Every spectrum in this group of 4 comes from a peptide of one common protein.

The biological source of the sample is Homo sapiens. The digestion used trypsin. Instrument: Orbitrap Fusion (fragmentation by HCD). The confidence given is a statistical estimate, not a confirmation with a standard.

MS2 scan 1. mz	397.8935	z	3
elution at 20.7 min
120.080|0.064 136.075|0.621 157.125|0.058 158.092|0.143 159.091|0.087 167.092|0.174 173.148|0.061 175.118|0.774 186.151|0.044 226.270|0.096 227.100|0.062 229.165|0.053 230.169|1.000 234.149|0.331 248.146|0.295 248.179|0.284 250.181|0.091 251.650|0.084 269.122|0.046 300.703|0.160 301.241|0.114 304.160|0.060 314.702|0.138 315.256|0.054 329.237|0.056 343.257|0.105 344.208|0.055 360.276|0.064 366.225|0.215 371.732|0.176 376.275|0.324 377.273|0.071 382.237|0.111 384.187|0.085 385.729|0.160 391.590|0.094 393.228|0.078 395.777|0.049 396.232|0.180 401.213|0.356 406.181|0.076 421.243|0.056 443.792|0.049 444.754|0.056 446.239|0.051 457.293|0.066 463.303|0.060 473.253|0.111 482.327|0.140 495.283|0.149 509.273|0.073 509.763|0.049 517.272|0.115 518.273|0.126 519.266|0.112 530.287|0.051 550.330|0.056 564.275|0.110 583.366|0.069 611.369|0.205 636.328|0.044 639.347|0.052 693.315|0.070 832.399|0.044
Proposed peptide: [TMT6plex]-IREYPER
Estimated confidence: 0.99
Matched peaks: {"230.169": "whole tag", "175.118": "y1", "136.075": "immonium Y", "401.213": "y3", "611.369": "b3-NH3", "396.232": "b4²⁺", "158.092": "y1-NH3", "482.327": "b2-NH3", "314.702": "b3²⁺", "564.275": "y4", "343.257": "b1", "250.181": "b2²⁺", "384.187": "y3-NH3", "509.273": "b6²⁺", "693.315": "y5", "304.160": "y2", "444.754": "b5²⁺", "315.256": "a1", "832.399": "y6-NH3"}

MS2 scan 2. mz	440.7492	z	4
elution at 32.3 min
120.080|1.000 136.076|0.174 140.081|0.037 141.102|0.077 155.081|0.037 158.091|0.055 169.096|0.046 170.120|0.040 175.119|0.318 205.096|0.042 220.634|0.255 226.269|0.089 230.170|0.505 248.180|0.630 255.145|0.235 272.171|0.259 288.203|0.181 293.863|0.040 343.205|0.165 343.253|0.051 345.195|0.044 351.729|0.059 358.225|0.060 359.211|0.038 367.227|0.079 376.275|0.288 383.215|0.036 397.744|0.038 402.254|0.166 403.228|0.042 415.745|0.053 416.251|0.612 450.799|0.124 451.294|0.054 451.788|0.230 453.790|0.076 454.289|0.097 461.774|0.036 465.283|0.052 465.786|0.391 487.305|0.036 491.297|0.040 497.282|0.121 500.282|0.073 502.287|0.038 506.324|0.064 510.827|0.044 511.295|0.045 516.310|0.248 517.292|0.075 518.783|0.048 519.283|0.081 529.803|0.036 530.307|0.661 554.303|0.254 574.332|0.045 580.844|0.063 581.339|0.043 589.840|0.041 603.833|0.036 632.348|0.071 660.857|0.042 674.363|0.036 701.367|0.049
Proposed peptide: [TMT6plex]-DK[TMT6plex]EVEFGGPAPR
Estimated confidence: 0.99
Matched peaks: {"120.080": "immonium F", "530.307": "b5²⁺", "416.251": "b3²⁺", "230.170": "whole tag", "465.786": "b4²⁺", "175.119": "y1", "272.171": "y2", "220.634": "y4²⁺", "554.303": "y6", "255.145": "y2-NH3", "343.205": "y3", "497.282": "y5", "141.102": "PA-CO internal", "632.348": "b7²⁺", "351.729": "b2²⁺", "158.091": "y1-NH3", "701.367": "y7", "169.096": "PA internal", "345.195": "b1", "205.096": "FG internal", "660.857": "b8²⁺", "155.081": "GP internal", "603.833": "b6²⁺", "487.305": "K[TMT6plex]E internal"}

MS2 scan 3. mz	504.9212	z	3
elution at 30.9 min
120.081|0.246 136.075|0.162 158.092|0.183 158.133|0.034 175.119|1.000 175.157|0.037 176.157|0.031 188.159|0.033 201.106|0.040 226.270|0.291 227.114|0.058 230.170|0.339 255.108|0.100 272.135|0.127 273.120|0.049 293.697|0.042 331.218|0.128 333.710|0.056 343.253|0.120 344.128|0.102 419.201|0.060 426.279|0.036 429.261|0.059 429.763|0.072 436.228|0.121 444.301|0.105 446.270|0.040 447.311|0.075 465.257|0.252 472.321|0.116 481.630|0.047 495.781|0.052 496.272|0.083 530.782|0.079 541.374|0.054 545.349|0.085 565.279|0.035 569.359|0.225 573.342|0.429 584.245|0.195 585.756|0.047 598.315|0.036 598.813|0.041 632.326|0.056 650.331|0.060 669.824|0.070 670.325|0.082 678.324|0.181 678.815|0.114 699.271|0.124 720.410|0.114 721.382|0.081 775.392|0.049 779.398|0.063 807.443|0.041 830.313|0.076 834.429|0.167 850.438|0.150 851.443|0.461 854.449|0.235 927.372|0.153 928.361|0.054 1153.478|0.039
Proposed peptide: [TMT6plex]-ISRPMDMYDR
Estimated confidence: 0.99
Matched peaks: {"175.119": "y1", "230.170": "whole tag", "465.257": "b6²⁺", "569.359": "b3-NH3", "584.245": "y4", "158.092": "y1-NH3", "136.075": "immonium Y", "927.372": "y7", "272.135": "y2-H2O", "699.271": "y5", "343.253": "b1", "344.128": "PMD internal", "670.325": "b9²⁺+i", "530.782": "b7²⁺", "830.313": "y6", "669.824": "b9²⁺", "333.710": "b4-NH3²⁺", "273.120": "y2-NH3", "585.756": "y9²⁺", "293.697": "b3²⁺", "1153.478": "y9-NH3"}

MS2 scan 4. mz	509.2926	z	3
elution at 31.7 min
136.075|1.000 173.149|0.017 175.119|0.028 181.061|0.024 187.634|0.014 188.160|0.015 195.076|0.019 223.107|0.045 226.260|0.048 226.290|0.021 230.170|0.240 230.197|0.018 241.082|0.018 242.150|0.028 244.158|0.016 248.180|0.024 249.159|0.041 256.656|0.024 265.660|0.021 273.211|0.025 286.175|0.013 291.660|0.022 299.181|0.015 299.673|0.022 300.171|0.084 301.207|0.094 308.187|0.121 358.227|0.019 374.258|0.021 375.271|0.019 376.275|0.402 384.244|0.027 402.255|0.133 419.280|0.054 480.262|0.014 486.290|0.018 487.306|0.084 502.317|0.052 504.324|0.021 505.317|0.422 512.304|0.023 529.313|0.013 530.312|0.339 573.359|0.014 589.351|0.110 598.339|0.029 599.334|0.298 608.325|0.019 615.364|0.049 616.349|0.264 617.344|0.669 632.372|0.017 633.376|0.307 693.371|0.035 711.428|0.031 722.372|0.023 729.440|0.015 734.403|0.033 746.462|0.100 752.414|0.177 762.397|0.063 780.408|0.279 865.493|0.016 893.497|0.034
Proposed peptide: [TMT6plex]-ATQSYLQEK[TMT6plex]
Estimated confidence: 0.99
Matched peaks: {"136.075": "immonium Y", "617.344": "b4", "505.317": "y2", "376.275": "y1", "530.312": "b3", "633.376": "y3", "599.334": "b4-H2O", "780.408": "b5", "616.349": "y3-NH3", "230.170": "whole tag", "752.414": "a5", "402.255": "b2", "308.187": "y3-H2O²⁺", "589.351": "a4", "746.462": "y4", "301.207": "b1", "487.306": "y2-H2O", "762.397": "b5-H2O", "502.317": "a3", "615.364": "y3-H2O", "893.497": "b6", "242.150": "LQ internal", "384.244": "b2-H2O", "273.211": "a1", "512.304": "b3-H2O", "374.258": "a2", "865.493": "a6", "244.158": "y2-H2O²⁺", "729.440": "y4-NH3"}

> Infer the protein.
YLP motif-containing protein 1 (YLPM1, P49750).